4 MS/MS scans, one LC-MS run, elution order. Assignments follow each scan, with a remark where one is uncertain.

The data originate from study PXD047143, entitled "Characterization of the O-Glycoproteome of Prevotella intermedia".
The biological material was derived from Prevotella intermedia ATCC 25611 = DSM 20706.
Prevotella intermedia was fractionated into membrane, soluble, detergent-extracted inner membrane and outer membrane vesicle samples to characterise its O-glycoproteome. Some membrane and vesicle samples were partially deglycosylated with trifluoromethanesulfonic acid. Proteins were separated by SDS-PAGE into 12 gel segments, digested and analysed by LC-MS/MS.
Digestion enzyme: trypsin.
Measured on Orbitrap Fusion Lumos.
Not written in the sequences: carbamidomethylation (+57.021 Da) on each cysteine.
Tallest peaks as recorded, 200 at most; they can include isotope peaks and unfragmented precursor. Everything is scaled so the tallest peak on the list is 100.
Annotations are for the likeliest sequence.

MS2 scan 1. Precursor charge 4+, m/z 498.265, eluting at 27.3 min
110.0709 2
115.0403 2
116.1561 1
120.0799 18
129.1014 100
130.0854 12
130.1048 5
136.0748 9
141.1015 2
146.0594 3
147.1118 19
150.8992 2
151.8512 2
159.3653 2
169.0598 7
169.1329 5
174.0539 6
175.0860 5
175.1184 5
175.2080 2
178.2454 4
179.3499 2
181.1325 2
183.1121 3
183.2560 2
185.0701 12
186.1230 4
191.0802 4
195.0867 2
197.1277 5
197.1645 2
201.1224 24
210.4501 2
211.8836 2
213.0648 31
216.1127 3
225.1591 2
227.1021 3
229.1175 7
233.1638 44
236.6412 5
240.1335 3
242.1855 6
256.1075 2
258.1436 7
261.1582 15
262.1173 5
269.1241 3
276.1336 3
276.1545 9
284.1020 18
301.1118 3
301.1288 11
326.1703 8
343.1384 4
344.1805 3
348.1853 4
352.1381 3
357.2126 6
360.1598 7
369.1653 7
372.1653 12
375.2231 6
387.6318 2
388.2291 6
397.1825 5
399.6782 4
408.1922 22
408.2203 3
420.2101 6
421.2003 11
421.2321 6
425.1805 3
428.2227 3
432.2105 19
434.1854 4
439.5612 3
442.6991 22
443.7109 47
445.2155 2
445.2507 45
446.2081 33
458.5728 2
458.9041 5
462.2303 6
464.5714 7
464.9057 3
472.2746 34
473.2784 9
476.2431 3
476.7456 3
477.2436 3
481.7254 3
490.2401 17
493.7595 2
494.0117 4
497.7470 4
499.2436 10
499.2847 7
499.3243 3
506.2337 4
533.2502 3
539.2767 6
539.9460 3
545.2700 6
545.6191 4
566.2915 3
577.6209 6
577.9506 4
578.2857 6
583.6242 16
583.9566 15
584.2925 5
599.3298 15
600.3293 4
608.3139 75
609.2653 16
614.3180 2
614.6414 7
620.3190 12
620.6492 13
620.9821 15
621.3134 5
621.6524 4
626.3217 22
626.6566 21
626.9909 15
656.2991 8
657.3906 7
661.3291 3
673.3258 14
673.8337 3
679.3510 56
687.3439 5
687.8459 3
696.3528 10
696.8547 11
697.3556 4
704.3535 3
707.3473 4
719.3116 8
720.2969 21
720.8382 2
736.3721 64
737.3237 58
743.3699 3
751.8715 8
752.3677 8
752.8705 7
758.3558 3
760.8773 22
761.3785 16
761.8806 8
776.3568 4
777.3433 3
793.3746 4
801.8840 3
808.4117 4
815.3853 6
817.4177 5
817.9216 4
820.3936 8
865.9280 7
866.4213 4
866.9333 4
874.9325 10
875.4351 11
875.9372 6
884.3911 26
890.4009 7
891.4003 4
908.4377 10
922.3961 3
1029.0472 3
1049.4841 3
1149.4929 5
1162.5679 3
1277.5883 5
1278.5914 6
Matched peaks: y(1) +K at 147.1118 | y(2) +E at 276.1545 | y(3) +V at 375.2231 | y(4) +P at 472.2746 | y(4)^2 at 236.6412 | y(6) +GK at 657.3906 | y(11)^2 at 696.3528 | y(11)^3 at 464.5714 | y(12)^2 +E at 760.8773 | y(13)^2 +L at 817.4177 | y(14)^2 +D at 874.9325 | y(14)^3 at 583.6242 | y(15)^3 +K at 626.3217 | b(2) +LK at 242.1855 | b(3) +D at 357.2126 | b(9)^2 at 566.2915 | b(13)^2 at 808.4117 | b(13)^3 at 539.2767 | y(1)-H2O at 129.1014 | y(1)-NH3 at 130.0854 | y(2)-H2O at 258.1436 | y(7)-H2O^2 at 421.2321 | y(11)-H2O^2 at 687.3439 | y(12)-H2O^2 at 751.8715 | y(14)-H2O^2 at 865.9280 | b(2)-NH3 at 225.1591 | precursor-H2O^4 at 493.7595 | precursor-NH3^4 at 494.0117 | immonium F at 120.0799 | y(1)-H2O+i at 130.1048 | y(11)^3+i at 464.9057 | y(4)+i at 473.2784 | y(14)^3+i at 583.9566 | y(14)^3+2i at 584.2925 | y(15)^3+i at 626.6566 | y(15)^3+2i at 626.9909 | y(11)-H2O^2+i at 687.8459 | y(11)^2+i at 696.8547 | y(11)^2+2i at 697.3556 | y(12)-H2O^2+i at 752.3677 | y(12)-H2O^2+2i at 752.8705 | y(12)^2+i at 761.3785 | y(12)^2+2i at 761.8806 | y(13)^2+i at 817.9216 | y(14)^2+i at 875.4351 | y(14)^2+2i at 875.9372
Candidates: {"LKDLEFRDNW[Oxidation]GKPVEK": "70%"}

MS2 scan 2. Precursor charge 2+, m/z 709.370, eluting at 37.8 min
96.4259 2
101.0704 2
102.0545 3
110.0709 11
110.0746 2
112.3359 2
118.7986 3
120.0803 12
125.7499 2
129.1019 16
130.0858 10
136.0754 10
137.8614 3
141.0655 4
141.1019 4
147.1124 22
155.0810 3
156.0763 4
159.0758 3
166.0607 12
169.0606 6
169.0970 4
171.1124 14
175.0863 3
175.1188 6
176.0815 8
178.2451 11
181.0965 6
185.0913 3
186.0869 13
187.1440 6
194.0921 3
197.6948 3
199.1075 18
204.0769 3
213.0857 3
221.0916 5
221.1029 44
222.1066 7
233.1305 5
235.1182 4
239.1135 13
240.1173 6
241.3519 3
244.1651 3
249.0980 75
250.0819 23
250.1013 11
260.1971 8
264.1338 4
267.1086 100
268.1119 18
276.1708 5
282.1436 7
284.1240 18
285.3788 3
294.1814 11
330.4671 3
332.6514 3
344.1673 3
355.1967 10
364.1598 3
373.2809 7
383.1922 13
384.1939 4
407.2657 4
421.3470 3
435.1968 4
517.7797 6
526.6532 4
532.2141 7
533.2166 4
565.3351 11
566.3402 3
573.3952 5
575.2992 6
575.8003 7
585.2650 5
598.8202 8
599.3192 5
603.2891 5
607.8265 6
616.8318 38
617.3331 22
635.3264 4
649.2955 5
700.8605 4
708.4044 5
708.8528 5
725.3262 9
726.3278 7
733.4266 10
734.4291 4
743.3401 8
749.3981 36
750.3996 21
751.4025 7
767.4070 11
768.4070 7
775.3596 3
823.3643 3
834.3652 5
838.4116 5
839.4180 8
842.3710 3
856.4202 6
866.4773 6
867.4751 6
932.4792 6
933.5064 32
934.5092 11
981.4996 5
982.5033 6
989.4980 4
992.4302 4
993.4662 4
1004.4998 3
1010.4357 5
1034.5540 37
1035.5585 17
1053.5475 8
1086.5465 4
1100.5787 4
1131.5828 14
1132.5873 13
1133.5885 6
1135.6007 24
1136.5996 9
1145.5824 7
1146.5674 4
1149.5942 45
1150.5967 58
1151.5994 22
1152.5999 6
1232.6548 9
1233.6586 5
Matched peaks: y(1) +K at 147.1124 | y(2) +I at 260.1971 | y(3) +L at 373.2809 | y(5) +SL at 573.3952 | y(6) +C at 733.4266 | y(8) +GE[Methyl] at 933.5064 | y(9) +T at 1034.5540 | y(9)^2 at 517.7797 | y(10) +T at 1135.6007 | y(11) +P at 1232.6548 | y(11)^2 at 616.8318 | b(2) +AN at 186.0869 | y(1)-H2O at 129.1019 | y(1)-NH3 at 130.0858 | y(11)-H2O^2 at 607.8265 | b(2)-NH3 at 169.0606 | precursor-NH3^2 at 700.8605 | y(11)^2+i at 617.3331 | y(6)+i at 734.4291 | y(8)+i at 934.5092 | y(9)+i at 1035.5585 | y(10)+i at 1136.5996 | y(11)+i at 1233.6586
Candidates: {"ANPTTGE[Methyl]CSLLIK": "90%"}
Formula: C60H104N16O21S | Matched intensity: 23% | Cleavages seen: 9 of 12 | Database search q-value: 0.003 | Residues whose order the peaks leave open: A1-N2, G6-E7, S9-L10

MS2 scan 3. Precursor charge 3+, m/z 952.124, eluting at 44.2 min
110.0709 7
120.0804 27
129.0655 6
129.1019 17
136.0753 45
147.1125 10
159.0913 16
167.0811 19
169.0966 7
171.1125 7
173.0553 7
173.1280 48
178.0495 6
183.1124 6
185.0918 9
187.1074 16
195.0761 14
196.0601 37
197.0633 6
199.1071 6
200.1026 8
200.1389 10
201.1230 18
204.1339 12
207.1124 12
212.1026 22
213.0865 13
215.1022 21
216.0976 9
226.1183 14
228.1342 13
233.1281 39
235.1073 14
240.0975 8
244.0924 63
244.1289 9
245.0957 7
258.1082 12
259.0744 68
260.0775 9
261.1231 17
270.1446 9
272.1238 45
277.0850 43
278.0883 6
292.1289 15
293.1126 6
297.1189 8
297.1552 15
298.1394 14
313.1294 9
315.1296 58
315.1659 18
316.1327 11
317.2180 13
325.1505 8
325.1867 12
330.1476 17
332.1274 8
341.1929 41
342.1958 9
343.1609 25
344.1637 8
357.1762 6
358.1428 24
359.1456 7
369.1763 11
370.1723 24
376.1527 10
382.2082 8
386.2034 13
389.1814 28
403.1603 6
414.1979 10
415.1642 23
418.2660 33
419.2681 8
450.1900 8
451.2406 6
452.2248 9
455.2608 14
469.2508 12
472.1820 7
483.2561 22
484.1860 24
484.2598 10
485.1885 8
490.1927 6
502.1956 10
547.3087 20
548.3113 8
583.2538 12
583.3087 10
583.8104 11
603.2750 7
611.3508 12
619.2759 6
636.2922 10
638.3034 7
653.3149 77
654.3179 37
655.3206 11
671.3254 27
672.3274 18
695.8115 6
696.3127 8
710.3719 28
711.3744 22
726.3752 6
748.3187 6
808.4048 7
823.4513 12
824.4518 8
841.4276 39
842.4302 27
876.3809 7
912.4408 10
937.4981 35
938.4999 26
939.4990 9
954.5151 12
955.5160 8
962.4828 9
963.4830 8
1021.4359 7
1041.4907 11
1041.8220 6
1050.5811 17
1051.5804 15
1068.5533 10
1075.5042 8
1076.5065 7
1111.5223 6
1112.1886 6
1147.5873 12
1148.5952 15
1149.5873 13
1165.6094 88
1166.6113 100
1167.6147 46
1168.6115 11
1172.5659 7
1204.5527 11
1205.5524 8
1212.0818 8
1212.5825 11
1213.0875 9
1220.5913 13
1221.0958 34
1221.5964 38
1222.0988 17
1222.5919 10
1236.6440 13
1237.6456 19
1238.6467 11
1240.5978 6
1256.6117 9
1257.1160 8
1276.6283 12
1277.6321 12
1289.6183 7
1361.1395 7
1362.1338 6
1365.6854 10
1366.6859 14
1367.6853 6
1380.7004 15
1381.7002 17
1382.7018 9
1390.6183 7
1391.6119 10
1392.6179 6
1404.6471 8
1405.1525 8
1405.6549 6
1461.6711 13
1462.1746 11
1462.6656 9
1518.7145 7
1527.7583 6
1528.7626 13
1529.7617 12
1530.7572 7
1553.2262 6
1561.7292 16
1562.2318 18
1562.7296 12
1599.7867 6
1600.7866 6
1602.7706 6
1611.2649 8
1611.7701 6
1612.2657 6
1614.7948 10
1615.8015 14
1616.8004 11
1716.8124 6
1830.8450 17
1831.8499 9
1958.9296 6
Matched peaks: y(1) +K at 147.1125 | y(3) +GL at 317.2180 | y(4) +T at 418.2660 | y(5) +E at 547.3087 | y(6) +Y at 710.3719 | y(7) +L at 823.4513 | y(8) +N at 937.4981 | y(8)^2 at 469.2508 | y(9) +I at 1050.5811 | y(10) +D at 1165.6094 | y(10)^2 at 583.3087 | y(11) +A at 1236.6440 | y(12) +E at 1365.6854 | y(13) +Y at 1528.7626 | y(14) +A at 1599.7867 | y(21)^2 at 1172.5659 | y(22)^2 +P at 1221.0958 | y(23)^2 +A at 1256.6117 | b(2) +VD at 215.1022 | b(3) +G at 272.1238 | b(4) +A at 343.1609 | b(5) +A at 414.1979 | y(1)-H2O at 129.1019 | y(4)-NH3^2 at 201.1230 | y(22)-H2O^2 at 1212.0818 | b(4)-H2O at 325.1505 | a(2) at 187.1074 | a(3) at 244.1289 | a(4) at 315.1659 | a(5) at 386.2034 | int. GAA at 200.1026 | int. DGA at 244.0924 | int. APT at 270.1446 | int. GAAP at 297.1552 | int. ND[Methyl]A at 315.1296 | int. PTGN at 370.1723 | immonium Y at 136.0753 | int. DGA+i at 245.0957 | int. ND[Methyl]A+i at 316.1327 | b(4)+i at 344.1637 | y(4)+i at 419.2681 | y(5)+i at 548.3113 | y(10)^2+i at 583.8104 | y(6)+i at 711.3744 | y(7)+i at 824.4518 | y(8)+i at 938.4999 | y(8)+2i at 939.4990 | y(9)+i at 1051.5804 | y(10)+i at 1166.6113 | y(10)+2i at 1167.6147 | y(10)+3i at 1168.6115 | y(22)-H2O^2+i at 1212.5825 | y(22)-H2O^2+2i at 1213.0875 | y(22)^2+i at 1221.5964 | y(22)^2+2i at 1222.0988 | y(22)^2+3i at 1222.5919 | y(11)+i at 1237.6456 | y(11)+2i at 1238.6467 | y(23)^2+i at 1257.1160 | y(12)+i at 1366.6859 | y(12)+2i at 1367.6853 | y(13)+i at 1529.7617 | y(13)+2i at 1530.7572 | y(14)+i at 1600.7866
Candidates: {"VDGAAPTGNTKND[Methyl]AYEADINLYETGLK": "70%", "VDGAAPTGNTK[Methyl]NDAYEADINLYETGLK": "15%"}

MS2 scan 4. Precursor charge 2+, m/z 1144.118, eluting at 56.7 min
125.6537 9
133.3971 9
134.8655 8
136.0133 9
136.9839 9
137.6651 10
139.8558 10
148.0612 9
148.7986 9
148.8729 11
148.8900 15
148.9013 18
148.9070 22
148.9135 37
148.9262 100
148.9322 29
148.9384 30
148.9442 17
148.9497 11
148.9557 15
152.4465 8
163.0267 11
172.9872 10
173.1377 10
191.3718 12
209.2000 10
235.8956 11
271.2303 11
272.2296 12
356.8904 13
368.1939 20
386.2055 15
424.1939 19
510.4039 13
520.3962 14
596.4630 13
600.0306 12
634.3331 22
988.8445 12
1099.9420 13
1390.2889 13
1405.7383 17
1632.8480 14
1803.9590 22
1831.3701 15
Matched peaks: y(4) at 424.1939 | y(6) +PL at 634.3331 | y(13) at 1405.7383 | y(15) +QV at 1632.8480 | b(4) at 386.2055 | b(4)-H2O at 368.1939
Candidates: {"AVNTVGIQVTEIIDVTPLPHNG": "60%"}